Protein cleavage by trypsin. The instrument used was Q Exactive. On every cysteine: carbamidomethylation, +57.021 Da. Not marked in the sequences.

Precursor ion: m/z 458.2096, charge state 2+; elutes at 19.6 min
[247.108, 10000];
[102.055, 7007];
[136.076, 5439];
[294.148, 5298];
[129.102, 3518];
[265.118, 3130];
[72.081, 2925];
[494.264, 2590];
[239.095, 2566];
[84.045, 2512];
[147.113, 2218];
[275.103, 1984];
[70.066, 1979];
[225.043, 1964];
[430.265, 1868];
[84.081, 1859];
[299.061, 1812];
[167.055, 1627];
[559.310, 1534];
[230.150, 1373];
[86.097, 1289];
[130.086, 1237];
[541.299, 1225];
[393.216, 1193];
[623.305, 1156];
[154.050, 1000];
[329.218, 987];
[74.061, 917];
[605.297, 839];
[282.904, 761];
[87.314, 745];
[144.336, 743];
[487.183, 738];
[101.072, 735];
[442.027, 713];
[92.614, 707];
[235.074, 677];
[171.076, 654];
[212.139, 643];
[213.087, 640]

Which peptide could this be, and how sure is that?
- EYETVM(+15.99)K [0.99]

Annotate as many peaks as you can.
72.08: Imm-V, 74.06: Imm-T, 84.05: Imm-E-H2O, 84.08: Imm-K-NH3, 102.06: a1, 129.10: y1-H2O, 130.09: y1-NH3, 136.08: Imm-Y, 147.11: y1, 230.15: y2-CH4SO, 265.12: a2, 275.10: b2-H2O, 294.15: y2, 329.22: y3-CH4SO, 393.22: y3, 430.27: y4-CH4SO, 494.26: y4, 559.31: y5-CH4SO, 605.30: y5-H2O, 623.31: y5

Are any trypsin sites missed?
No missed cleavages.

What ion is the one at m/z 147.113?
Ion y1 is the peak at m/z 147.113: the last residue (K), charge 1+.

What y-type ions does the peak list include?
y1, y2, y3, y4 and y5.

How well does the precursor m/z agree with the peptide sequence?
The deviation from the calculated m/z of 458.2100 is -1.0 ppm.